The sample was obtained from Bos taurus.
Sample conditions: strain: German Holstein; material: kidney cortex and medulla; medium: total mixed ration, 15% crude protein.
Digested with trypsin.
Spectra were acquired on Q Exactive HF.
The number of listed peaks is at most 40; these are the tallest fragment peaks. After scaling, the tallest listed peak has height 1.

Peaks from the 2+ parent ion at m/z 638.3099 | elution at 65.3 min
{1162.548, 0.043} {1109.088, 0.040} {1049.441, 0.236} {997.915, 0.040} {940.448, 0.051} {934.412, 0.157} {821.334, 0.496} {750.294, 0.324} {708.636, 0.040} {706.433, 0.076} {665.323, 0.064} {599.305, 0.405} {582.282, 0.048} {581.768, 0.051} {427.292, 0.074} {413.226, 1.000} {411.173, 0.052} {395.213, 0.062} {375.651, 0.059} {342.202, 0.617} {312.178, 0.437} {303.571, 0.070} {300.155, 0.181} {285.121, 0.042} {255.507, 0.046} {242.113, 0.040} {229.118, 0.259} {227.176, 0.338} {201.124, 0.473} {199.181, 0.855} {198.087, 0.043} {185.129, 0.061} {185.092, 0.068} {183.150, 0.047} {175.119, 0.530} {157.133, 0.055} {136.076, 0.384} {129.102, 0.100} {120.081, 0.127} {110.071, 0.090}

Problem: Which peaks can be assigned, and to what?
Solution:
m/z 175.119: y(1) +R
m/z 312.178: y(2) +H
m/z 413.226: y(3) +T
m/z 599.305: y(4) +W
m/z 750.294: y(5) +C[+47.9847]
m/z 375.651: y(5)(2+)
m/z 821.334: y(6) +A
m/z 411.173: y(6)(2+)
m/z 934.412: y(7) +I
m/z 1049.441: y(8) +D
m/z 581.768: y(9)(2+) +L
m/z 227.176: b(2) +LL
m/z 342.202: b(3) +D
m/z 395.213: y(3)-H2O
m/z 582.282: y(4)-NH3
m/z 199.181: a(2)
m/z 157.133: int. IA-CO
m/z 185.129: int. IA
m/z 201.124: int. LD-CO
m/z 229.118: int. LD
m/z 300.155: int. DIA
m/z 110.071: H immonium

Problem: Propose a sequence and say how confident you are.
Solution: LLDIAC[+47.9847]WTHR, probable, 90%